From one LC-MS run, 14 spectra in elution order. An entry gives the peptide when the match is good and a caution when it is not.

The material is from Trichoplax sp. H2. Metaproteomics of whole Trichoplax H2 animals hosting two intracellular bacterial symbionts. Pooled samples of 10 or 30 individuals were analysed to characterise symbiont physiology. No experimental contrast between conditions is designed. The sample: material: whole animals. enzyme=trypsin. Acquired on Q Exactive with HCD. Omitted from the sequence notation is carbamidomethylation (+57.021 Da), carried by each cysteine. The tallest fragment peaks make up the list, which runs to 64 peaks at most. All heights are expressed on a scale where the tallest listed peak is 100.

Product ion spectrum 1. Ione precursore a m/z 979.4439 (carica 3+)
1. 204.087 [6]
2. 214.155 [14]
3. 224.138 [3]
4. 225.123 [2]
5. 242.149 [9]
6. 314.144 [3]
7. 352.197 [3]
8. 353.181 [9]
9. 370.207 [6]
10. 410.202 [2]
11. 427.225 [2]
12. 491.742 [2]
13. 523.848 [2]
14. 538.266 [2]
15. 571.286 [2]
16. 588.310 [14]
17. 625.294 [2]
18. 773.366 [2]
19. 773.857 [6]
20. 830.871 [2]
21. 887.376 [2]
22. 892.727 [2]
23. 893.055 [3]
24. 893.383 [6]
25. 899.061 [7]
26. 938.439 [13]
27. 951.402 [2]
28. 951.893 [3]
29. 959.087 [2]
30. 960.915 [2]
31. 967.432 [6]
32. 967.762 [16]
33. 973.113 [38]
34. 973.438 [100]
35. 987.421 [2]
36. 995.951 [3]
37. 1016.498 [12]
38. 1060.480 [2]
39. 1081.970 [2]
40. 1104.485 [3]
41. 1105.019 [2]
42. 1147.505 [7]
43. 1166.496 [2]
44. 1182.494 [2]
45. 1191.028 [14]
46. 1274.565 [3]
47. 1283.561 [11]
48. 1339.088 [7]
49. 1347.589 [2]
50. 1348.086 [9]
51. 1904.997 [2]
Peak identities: y6 588.310; y10 1016.498; y12 1274.565; y14 2+ 773.366; y15 2+ 830.871; y17 2+ 938.439; y18 2+ 995.951; y19 2+ 1060.480; y22 2+ 1191.028; y24 2+ 1283.561; y25 2+ 1347.589; b2 242.149; b3 370.207; b4 427.225; b11 1147.505; b14 2+ 773.857; y6-NH3 571.286; y18-NH3 2+ 987.421; y22-NH3 2+ 1182.494; y25-NH3 2+ 1339.088; b2-H2O 224.138; b2-NH3 225.123; b3-H2O 352.197; b3-NH3 353.181; b4-NH3 410.202; b5-NH3 538.266; b6-NH3 625.294; b16-NH3 2+ 887.376; b17-H2O 2+ 951.402; b17-NH3 2+ 951.893; a2 214.155; parent-H2O 3+ 973.113; parent-NH3 3+ 973.438; internal-QGQ 314.144; y25 2+ isotope 1348.086
Putative peptide: QLQGQSSSEDSKDRDEEPTTEPASTGR with an M+1 precursor
Probability: 0.99

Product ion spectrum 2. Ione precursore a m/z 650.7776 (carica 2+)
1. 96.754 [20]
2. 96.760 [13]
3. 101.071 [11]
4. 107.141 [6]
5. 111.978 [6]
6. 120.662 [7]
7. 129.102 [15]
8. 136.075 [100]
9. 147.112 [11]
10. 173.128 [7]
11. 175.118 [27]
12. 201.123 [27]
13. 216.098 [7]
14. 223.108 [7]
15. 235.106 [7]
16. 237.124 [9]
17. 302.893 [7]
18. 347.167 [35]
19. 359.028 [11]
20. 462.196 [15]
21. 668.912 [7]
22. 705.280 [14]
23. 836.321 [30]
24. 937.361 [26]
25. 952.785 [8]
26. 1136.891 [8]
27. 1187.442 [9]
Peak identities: y1 175.118; y3 347.167; y4 462.196; y6 705.280; y7 836.321; y8 937.361; y10 1187.442; b2 201.123; a2 173.128; imm Y 136.075
Putative peptide: ISYTMNEN(deam)GDR
Probability: 0.98

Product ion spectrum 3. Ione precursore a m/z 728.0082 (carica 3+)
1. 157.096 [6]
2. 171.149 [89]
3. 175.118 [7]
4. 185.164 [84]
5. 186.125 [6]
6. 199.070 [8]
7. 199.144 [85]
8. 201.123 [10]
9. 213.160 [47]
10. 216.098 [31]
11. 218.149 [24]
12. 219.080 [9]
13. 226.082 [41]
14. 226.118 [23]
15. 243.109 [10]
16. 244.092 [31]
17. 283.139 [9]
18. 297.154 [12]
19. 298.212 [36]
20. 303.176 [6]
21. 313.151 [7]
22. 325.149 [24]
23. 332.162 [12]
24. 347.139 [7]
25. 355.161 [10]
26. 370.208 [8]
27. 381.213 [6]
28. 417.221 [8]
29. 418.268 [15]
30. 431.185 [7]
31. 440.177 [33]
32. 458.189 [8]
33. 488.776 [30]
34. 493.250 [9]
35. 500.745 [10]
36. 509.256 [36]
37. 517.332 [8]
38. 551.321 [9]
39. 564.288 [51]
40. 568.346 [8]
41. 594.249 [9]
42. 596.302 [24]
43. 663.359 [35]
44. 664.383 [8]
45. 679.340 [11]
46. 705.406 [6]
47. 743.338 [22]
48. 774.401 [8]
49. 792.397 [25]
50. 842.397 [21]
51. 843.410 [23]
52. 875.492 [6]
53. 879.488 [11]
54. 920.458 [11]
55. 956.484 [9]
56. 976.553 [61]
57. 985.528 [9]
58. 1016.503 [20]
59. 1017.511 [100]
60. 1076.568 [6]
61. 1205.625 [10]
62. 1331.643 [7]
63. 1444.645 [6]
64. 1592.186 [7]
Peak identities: y1 175.118; y2 303.176; y3 417.221; y4 564.288; y5 663.359; y6 792.397; y7 920.458; y8 1017.511; y8 2+ 509.256; b2 244.092; b4 458.189; y6-H2O 774.401; y8-NH3 2+ 500.745; b2-H2O 226.082; b3-H2O 325.149; b4-H2O 440.177; a2 216.098; internal-PQE 355.161
Putative peptide: ENVDIYSTN(deam)QPQEVFNQR
Probability: 0.55
Also possible: ENVDIYSTNQPQEVFNQR with an M+1 precursor [0.20]; ENVDIYSTNQ(deam)PQEVFNQR [0.15]
A deamidated peptide is hard to tell from a heavier isotope of the unmodified one.

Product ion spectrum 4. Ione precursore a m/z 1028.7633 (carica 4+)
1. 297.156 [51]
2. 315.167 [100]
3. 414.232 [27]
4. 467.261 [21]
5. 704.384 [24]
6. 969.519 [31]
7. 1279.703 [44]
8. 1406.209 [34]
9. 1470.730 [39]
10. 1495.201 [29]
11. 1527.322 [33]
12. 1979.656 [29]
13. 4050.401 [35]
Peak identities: y12 1279.703; y13 2+ 704.384; b3 315.167; b4 414.232; b3-H2O 297.156
Putative peptide: NTVVSAAAEGGTIECGGDVIDRPGNYVQPTIVTGLQHDAK with an M+2 precursor
Probability: 0.55

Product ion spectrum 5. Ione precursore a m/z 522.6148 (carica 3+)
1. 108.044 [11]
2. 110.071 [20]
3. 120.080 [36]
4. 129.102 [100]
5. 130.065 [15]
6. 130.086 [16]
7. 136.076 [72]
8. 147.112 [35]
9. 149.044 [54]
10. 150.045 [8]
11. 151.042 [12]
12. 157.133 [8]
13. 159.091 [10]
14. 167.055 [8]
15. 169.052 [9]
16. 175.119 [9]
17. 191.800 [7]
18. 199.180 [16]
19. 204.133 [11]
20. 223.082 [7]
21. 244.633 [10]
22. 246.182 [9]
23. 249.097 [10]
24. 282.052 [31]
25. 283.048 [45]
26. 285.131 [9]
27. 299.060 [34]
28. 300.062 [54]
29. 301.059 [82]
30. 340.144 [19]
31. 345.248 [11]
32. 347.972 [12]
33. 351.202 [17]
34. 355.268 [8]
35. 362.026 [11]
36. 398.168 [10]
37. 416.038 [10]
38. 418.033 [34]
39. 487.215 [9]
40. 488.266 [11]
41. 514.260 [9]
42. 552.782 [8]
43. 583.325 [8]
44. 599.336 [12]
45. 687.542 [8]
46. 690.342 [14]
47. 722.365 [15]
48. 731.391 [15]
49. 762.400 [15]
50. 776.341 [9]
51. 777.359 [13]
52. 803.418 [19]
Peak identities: y1 147.112; y2 204.133; y3 351.202; y4 488.266; y4 2+ 244.633; y6 690.342; y7 803.418; b3 355.268; b5 599.336; b6 762.400; y1-H2O 129.102; y1-NH3 130.086; internal-AMH 340.144; imm H 110.071; imm F 120.080; imm Y 136.076
Putative peptide: KLLDEYLAMHFGK with an M+1 precursor
Probability: 0.90

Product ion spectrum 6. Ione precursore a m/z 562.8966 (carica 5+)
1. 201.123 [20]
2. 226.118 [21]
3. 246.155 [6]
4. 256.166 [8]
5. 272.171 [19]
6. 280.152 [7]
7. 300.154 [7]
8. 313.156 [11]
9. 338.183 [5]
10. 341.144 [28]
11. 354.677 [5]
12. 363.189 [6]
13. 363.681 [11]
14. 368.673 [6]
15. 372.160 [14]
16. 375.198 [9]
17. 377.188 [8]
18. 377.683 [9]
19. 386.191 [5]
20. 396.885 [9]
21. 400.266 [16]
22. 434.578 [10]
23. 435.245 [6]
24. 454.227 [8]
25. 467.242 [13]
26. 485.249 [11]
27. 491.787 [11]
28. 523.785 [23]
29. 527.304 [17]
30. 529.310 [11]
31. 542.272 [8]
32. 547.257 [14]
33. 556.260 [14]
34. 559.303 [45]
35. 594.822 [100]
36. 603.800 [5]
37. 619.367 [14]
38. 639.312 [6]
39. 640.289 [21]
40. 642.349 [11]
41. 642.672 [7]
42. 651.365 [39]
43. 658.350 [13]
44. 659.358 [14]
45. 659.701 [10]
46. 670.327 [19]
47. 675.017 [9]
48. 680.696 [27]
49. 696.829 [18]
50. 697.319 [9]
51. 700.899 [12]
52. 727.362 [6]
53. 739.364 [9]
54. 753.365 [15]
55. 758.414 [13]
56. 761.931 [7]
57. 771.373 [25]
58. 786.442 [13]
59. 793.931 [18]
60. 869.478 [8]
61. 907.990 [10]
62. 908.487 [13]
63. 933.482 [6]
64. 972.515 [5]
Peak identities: y2 272.171; y3 400.266; y4 529.310; y5 658.350; y6 786.442; y7 933.482; y7 2+ 467.242; y8 2+ 523.785; y9 2+ 559.303; y10 2+ 594.822; y10 3+ 396.885; y11 2+ 651.365; y11 3+ 434.578; y12 2+ 700.899; y13 2+ 758.414; y14 2+ 793.931; y16 2+ 907.990; y18 3+ 680.696; b3 372.160; b4 485.249; b5 542.272; b6 670.327; b7 771.373; b7 2+ 386.191; b10 2+ 556.260; y7-CH4SO 869.478; y7-CH4SO 2+ 435.245; y8-CH4SO 2+ 491.787; y9-CH4SO 2+ 527.304; y11-CH4SO 2+ 619.367; y14-CH4SO 2+ 761.931; b7-H2O 753.365; b7-H2O 2+ 377.188; b7-NH3 2+ 377.683; b10-H2O 2+ 547.257; b11-H2O 2+ 603.800; b12-H2O 2+ 639.312; b13-H2O 2+ 696.829; b13-NH3 2+ 697.319; internal-PQ 226.118; internal-IAA 256.166; internal-DIA 300.154; internal-SHL 338.183; internal-PQD 341.144; internal-PQDI 454.227; internal-PQDIAD 640.289; y16 2+ isotope 908.487
Putative peptide: FSHLGQTPQDIADVIAALM(ox)KEEKPR
Probability: 0.75

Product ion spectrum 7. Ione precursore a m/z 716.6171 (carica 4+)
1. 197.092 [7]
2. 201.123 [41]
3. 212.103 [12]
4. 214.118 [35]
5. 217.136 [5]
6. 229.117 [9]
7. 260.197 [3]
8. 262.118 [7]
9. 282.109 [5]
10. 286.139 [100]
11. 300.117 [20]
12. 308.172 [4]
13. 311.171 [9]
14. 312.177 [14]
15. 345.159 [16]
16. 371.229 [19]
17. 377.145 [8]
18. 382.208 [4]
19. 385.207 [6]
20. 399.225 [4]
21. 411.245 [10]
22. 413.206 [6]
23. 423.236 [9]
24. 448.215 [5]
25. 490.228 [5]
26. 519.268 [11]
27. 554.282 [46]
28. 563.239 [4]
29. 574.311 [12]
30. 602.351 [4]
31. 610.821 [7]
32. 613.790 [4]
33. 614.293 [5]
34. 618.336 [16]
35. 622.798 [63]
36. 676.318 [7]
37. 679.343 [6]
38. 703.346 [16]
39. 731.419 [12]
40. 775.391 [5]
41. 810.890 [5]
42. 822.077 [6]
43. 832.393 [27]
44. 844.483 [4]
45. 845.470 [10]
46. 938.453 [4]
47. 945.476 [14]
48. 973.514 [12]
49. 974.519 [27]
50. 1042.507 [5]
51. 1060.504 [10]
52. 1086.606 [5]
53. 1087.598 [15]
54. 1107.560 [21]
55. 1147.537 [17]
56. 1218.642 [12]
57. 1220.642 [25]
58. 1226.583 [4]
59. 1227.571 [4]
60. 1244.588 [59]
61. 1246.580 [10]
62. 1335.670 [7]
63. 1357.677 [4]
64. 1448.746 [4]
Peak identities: y2 312.177; y3 411.245; y4 574.311; y5 703.346; y6 832.393; y7 945.476; y8 1060.504; y9 1147.537; y10 1244.588; y10 2+ 622.798; y11 1357.677; y11 2+ 679.343; y21 3+ 822.077; b3 286.139; b4 399.225; y10-NH3 1227.571; y10-H2O 2+ 613.790; b24-H2O 2+ 1335.670; a4 371.229; internal-LD-CO 201.123; internal-PN 212.103; internal-NV 214.118; internal-LD 229.117; internal-NF 262.118; internal-PSD-H2O 282.109; internal-PSD 300.117; internal-VAH 308.172; internal-PNV 311.171; internal-NFD 377.145; internal-PNVA 382.208; internal-INFD 490.228; internal-PNVAH 519.268; internal-PNVAHV 618.336; y10-H2O 2+ isotope 614.293
Putative peptide: GLDIPNVAHVINFDLPSDIEEYVHR with an M+1 precursor
Probability: 0.85
Also possible: GLDIPNVAHVIN(deam)FDLPSDIEEYVHR [0.15]
A deamidated peptide is hard to tell from a heavier isotope of the unmodified one.

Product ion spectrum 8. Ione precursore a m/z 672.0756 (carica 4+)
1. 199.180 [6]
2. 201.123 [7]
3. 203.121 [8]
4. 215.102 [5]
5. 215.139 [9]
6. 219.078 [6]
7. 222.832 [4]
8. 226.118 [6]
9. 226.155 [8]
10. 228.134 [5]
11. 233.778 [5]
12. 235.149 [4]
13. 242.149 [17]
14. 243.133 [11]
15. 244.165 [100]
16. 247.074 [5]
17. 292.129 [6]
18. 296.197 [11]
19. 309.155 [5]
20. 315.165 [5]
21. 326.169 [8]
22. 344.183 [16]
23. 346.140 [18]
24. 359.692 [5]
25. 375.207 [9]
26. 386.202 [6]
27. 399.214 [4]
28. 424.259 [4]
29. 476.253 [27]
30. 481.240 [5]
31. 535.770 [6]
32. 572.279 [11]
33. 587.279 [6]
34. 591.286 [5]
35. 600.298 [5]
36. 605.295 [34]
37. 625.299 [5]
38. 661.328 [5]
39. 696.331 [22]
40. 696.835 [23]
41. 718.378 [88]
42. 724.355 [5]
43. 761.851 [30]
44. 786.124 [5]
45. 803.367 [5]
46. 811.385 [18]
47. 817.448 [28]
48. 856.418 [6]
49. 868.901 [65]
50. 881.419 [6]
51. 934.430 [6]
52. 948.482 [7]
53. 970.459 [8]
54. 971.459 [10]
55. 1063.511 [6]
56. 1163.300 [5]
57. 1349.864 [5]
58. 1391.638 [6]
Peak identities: y2 244.165; y3 375.207; y4 476.253; y5 605.295; y6 718.378; y6 2+ 359.692; y7 817.448; y8 948.482; y9 1063.511; b3 315.165; b4 386.202; b5 572.279; b10 2+ 625.299; b12 2+ 696.331; b13 2+ 761.851; b14 2+ 811.385; b15 2+ 868.901; y2-H2O 226.155; y5-H2O 587.279; internal-VD 215.102; internal-LE-CO 215.139; internal-DM-CO 219.078; internal-LE 243.133; internal-DM 247.074; internal-YQ 292.129; internal-LET-H2O 326.169; internal-LET 344.183; internal-MVD 346.140; b12 2+ isotope 696.835
Putative peptide: KADAWKEYQEAAMVDMVLETMPK with an M+1 precursor
Probability: 0.99

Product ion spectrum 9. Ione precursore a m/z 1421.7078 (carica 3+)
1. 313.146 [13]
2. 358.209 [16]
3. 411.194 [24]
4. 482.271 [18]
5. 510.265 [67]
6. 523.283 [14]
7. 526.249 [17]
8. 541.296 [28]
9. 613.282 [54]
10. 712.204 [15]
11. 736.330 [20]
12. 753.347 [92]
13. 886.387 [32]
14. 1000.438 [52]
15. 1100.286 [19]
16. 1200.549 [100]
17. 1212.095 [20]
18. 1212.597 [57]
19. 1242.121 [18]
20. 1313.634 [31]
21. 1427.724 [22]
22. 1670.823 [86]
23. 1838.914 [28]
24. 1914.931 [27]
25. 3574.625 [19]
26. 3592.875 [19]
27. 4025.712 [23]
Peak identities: y4 526.249; y5 613.282; y7 886.387; y8 1000.438; y10 1200.549; y11 1313.634; y14 1670.823; y23 2+ 1212.095; b6 541.296; b17 1838.914; b6-H2O 523.283; internal-PFL 358.209; internal-PAGANV 510.265; y23 2+ isotope 1212.597
Putative peptide: AGLPTTPSQTTWLNQELPAGANVGADPFLLSINSWSSYEK with an M+2 precursor
Probability: 0.50
Also possible: AGLPTTPSQTTWLNQELPAGAN(deam)VGADPFLLSINSWSSYEK with an M+1 precursor [0.05]
A deamidated peptide is hard to tell from a heavier isotope of the unmodified one.

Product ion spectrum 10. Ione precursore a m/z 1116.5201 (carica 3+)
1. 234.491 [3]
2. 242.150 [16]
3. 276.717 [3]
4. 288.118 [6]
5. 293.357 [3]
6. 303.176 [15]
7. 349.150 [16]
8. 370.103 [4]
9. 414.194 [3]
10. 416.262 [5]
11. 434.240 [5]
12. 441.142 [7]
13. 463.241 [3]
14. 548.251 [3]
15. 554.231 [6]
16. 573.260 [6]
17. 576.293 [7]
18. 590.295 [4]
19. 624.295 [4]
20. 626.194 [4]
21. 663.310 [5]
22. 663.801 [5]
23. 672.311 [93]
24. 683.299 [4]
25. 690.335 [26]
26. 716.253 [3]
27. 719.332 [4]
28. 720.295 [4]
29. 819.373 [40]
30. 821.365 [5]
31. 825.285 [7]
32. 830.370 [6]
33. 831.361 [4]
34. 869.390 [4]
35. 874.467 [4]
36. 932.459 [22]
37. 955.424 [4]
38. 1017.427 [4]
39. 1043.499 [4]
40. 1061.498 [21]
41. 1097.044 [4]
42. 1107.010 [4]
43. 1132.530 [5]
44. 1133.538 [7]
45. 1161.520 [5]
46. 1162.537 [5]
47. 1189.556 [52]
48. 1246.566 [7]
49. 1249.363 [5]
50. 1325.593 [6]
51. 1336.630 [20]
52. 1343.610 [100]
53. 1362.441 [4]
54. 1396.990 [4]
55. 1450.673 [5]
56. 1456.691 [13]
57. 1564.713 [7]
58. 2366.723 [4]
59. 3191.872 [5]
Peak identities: y2 303.176; y3 416.262; y4 576.293; y5 690.335; y6 819.373; y7 932.459; y8 1061.498; y9 1132.530; y10 1189.556; y11 1336.630; y12 1450.673; y13 1564.713; b3 349.150; b5 590.295; b6 719.332; b10 1325.593; y8-H2O 1043.499; b5-NH3 573.260; b7-H2O 830.370; b7-NH3 831.361; b8-NH3 1017.427; internal-LQ 242.150; internal-DTA 288.118; y9 isotope 1133.538
Putative peptide: FSNLQQ(deam)EWQYLGDTANNFGAEIENCLQR with an M+1 precursor
Probability: 0.55
Also possible: FSNLQQEWQYLGDTANNFGAEIENCLQR with an M+2 precursor [0.25]; FSNLQ(deam)QEWQYLGDTANNFGAEIENCLQR with an M+1 precursor [0.05]
A deamidated peptide is hard to tell from a heavier isotope of the unmodified one.

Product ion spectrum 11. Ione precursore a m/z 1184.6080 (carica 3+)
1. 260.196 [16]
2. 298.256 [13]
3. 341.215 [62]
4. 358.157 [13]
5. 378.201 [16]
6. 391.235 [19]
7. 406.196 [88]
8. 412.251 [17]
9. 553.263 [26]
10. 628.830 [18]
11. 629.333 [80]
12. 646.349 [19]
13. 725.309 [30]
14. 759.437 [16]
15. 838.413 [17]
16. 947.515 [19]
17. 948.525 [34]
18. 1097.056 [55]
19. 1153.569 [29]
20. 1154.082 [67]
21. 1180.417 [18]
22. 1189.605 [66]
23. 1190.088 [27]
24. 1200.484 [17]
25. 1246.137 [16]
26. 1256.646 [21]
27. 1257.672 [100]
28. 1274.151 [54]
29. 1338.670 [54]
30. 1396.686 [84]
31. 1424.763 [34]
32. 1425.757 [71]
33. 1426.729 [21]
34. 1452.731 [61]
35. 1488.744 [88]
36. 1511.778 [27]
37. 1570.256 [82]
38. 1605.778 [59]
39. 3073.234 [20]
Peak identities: y18 2+ 1097.056; y19 2+ 1154.082; y20 2+ 1189.605; y21 2+ 1246.137; y24 2+ 1396.686; y26 2+ 1488.744; y27 2+ 1570.256; y28 2+ 1605.778; b3 341.215; b4 412.251; b6 646.349; b7 759.437; b6-NH3 629.333
Putative peptide: LNIAYALDEGLANPTEEFIVYN(deam)SERPIWGVR with an M+1 precursor
Probability: 0.85

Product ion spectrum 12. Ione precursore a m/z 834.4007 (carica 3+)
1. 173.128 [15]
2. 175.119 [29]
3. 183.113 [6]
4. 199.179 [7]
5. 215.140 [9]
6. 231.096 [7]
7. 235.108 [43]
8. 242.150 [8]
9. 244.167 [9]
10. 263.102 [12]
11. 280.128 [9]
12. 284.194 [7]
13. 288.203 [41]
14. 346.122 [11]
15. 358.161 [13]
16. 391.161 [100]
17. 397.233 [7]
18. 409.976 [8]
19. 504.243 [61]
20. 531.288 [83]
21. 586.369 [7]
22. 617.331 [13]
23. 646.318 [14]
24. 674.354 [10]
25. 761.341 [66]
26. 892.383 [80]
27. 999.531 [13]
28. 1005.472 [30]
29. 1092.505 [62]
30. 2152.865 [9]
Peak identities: y1 175.119; y2 288.203; y5 531.288; y6 646.318; y7 761.341; y8 892.383; y9 1005.472; y10 1092.505; b2 263.102; b3 391.161; b4 504.243; b5 617.331; b6 674.354; a2 235.108; internal-IT 215.140; internal-TE 231.096; internal-QL 242.150; internal-LIG 284.194; internal-TED 346.122
Putative peptide: DFQLIGITEDYLSLMDDGGEIR with an M+1 precursor
Probability: 0.99

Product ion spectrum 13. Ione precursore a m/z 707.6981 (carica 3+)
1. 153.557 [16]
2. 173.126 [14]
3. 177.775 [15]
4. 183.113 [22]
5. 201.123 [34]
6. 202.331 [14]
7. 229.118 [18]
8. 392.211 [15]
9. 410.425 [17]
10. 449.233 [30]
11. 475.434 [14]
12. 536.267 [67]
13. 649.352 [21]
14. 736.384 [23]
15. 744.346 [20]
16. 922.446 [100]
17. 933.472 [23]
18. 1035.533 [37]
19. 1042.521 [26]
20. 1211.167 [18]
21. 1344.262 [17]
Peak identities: y4 392.211; y5 449.233; y6 536.267; y7 649.352; y8 736.384; y10 922.446; y11 1035.533; b2 229.118; a2 201.123
Putative peptide: EVLDWIETVIGESLSGSSAK with an M+1 precursor
Probability: 0.90

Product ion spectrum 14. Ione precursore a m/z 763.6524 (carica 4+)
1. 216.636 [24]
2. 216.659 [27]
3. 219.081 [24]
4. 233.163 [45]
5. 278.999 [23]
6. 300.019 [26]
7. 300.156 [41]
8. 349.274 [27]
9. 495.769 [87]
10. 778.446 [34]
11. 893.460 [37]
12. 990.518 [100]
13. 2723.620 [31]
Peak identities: y8 778.446; y9 893.460; y10 990.518; y10 2+ 495.769; a2 233.163; internal-M(ox)A 219.081; internal-IAD 300.156
Putative peptide: FIAGDEISIADLM(ox)AIGELIAPDGIGIYAGK with an M+2 precursor
Probability: 0.60